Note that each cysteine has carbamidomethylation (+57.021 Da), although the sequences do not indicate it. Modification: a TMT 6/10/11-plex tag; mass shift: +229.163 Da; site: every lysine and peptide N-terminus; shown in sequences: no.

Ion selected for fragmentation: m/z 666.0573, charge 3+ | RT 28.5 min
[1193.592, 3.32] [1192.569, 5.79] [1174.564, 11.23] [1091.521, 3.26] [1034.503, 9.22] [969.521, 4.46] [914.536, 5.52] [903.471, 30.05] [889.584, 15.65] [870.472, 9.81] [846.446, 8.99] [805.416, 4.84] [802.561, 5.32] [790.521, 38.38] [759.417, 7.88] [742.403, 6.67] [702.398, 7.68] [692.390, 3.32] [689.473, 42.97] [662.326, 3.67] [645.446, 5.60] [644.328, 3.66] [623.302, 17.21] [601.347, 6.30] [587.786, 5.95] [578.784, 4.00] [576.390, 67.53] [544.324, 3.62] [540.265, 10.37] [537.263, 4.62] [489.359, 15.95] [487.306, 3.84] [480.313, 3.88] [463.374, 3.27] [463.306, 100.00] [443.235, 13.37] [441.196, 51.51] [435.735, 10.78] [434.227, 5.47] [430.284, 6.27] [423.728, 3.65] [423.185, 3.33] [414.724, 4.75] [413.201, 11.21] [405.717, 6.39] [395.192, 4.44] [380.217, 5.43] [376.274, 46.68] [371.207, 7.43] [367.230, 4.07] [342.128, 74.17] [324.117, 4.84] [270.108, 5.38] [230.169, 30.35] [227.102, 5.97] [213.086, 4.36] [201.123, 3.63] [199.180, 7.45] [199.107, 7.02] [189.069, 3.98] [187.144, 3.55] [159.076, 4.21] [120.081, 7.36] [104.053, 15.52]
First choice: HIFDQVIGPDGVLK
Estimated confidence: 90%
Modified residues: only the fixed ones | Calculated mass: 1995.1559 Da | Bonds covered: 9 of 13 | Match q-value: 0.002 | Organism: Gallus gallus | Order not shown by the fragments: F3-D4, G8-D10, G11-V12
Peak identities: 376.274 is y1, 230.169 is intact tag, 489.359 is y2, 435.735 is b5 2+, 870.472 is b5, 120.081 is immonium F, 742.403 is b4, 645.446 is y4, 914.536 is y7, 969.521 is b6, 367.230 is b1, 480.313 is b2

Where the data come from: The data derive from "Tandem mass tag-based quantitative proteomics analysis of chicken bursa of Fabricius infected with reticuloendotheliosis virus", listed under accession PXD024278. This one is from Gallus gallus. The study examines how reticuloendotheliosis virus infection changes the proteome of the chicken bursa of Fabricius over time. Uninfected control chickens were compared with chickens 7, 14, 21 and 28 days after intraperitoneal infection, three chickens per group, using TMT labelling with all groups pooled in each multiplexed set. Experimental condition: strain: specific-pathogen-free chicken; material: bursa of Fabricius; fraction: 5. Peptides were generated by digestion with trypsin. The instrument in this experiment was Q Exactive Plus; ions were fragmented by HCD.